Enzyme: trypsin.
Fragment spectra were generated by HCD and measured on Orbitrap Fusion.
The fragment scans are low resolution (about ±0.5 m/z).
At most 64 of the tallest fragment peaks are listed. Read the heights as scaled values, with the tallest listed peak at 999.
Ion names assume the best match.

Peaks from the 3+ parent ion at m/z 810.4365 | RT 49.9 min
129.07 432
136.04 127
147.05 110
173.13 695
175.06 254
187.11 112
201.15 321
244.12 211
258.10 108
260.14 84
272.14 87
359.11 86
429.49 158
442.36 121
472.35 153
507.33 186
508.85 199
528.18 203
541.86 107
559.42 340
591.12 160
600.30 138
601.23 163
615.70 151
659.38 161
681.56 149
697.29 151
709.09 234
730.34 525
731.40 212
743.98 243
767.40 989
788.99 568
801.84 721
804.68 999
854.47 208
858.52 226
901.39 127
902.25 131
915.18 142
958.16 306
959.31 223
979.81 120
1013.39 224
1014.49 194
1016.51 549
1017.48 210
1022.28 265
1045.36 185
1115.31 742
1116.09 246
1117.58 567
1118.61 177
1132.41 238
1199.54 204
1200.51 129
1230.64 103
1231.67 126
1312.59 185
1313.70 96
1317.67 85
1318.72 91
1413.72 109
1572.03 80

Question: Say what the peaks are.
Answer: 173.13 a2, 175.06 y1, 201.15 b2, 258.10 b3, 359.11 y3 or a4, 472.35 y4, 507.33 b9²⁺, 508.85 y9²⁺, 559.42 y10²⁺, 600.30 b11²⁺ or a6, 601.23 y5, 615.70 y11²⁺, 659.38 y12²⁺, 709.09 y13²⁺, 730.34 y6, 731.40 y6 isotope, 743.98 y20³⁺, 804.68 precursor-H2O³⁺, 858.52 y7, 901.39 y16²⁺, 915.18 b17²⁺, 958.16 y17²⁺, 979.81 b18²⁺, 1013.39 b9, 1016.51 y9, 1017.48 y9 isotope, 1022.28 y18²⁺, 1115.31 y20²⁺, 1117.58 y10, 1118.61 y10 isotope, 1199.54 b11, 1200.51 b11 isotope, 1230.64 y11, 1312.59 b12, 1313.70 b12 isotope, 1317.67 y12, 1413.72 b13

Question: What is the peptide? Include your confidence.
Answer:
  SLGEQLNRDVSLTGTKEELALR (99%)

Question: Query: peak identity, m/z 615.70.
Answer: The annotation at m/z 615.70 is y11²⁺, which stands for the last 11 residues (LTGTKEELALR), charge 2+.

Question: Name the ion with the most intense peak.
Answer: You are looking at precursor-H2O³⁺ at m/z 804.68, which corresponds to the whole peptide after loss of water.